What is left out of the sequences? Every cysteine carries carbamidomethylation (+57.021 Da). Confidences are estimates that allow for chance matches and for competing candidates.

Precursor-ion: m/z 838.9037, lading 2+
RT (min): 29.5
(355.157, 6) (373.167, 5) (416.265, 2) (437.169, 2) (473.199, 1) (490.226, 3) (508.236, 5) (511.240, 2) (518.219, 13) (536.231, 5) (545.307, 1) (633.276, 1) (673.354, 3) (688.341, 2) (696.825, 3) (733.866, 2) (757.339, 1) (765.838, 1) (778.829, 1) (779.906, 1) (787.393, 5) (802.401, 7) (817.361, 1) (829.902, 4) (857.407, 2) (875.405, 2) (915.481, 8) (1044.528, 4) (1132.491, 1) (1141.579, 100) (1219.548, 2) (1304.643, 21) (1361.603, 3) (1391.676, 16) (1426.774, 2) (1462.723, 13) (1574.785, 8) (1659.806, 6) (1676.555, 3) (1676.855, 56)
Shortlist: {"DVASYPELEQEGLAR": "firm, 99%"}
Modified residues: none | Formula: C72H113N19O27 | Matched intensity: 68% | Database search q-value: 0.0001 | Protein's organism: Periconia digitata | Residues the ladder does not order: D1-V2, G12-R15
Explained peaks: b4-H2O at 355.157, b4 at 373.167, y4 at 416.265, a5 at 508.236, b5-H2O at 518.219, b5 at 536.231, y5 at 545.307, b6 at 633.276, y6 at 673.354, y7 at 802.401, precursor-H2O 2+ at 829.902, b8-H2O at 857.407, b8 at 875.405, y8 at 915.481, y9 at 1044.528, b10 at 1132.491, y10 at 1141.579, y11 at 1304.643, y12 at 1391.676, y13 at 1462.723

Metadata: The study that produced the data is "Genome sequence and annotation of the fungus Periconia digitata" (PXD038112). The sample was taken from Periconia digitata. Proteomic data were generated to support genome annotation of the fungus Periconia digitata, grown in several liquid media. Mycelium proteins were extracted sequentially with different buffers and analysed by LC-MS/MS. Sample conditions: strain: Y3 (CNCM I-4278); material: mycelium. Enzyme used for proteolysis: trypsin. The mass spectrometer was timsTOF Pro.